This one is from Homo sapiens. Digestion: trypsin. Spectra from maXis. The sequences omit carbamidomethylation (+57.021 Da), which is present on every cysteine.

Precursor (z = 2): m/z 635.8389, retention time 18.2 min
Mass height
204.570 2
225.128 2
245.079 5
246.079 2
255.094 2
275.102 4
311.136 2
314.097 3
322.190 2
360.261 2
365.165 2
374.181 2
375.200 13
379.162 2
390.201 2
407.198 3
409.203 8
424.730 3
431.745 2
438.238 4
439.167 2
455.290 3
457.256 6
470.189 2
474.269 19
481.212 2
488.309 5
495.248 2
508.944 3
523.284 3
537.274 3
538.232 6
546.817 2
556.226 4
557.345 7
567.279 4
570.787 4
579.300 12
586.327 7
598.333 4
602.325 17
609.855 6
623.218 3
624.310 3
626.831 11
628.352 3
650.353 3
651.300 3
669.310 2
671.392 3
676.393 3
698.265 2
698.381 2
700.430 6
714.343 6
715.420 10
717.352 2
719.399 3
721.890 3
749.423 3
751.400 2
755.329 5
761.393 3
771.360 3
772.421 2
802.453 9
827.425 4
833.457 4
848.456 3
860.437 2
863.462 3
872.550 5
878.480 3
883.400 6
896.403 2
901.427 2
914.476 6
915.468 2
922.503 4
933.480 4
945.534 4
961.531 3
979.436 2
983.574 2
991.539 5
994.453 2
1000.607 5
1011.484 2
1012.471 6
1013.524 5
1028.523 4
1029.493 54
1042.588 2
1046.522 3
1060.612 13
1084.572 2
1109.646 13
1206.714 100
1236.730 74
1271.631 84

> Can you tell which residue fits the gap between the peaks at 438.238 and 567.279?
Gap of 129.041 observed, consistent with residue mass 129.043 for glutamate (E).

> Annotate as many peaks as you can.
438.238 (y3); 567.279 (y4); 570.787 (y9-NH3(2+)); 579.300 (y9(2+)); 626.831 (precursor-H2O(2+)); 714.343 (y5); 827.425 (y6); 833.457 (b7); 914.476 (y7); 1011.484 (y8-H2O); 1012.471 (y8-NH3); 1029.493 (y8)

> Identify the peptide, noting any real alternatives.
1. LKN(deam)SLFEYQK (confidence 99%)

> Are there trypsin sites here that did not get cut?
1 missed, following K2.

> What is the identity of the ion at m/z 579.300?
Assignment for m/z 579.300: y9(2+), i.e. the last 9 residues (KNSLFEYQK), charge 2+.

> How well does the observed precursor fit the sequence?
The expected m/z is 635.8375, making the error +2.2 ppm.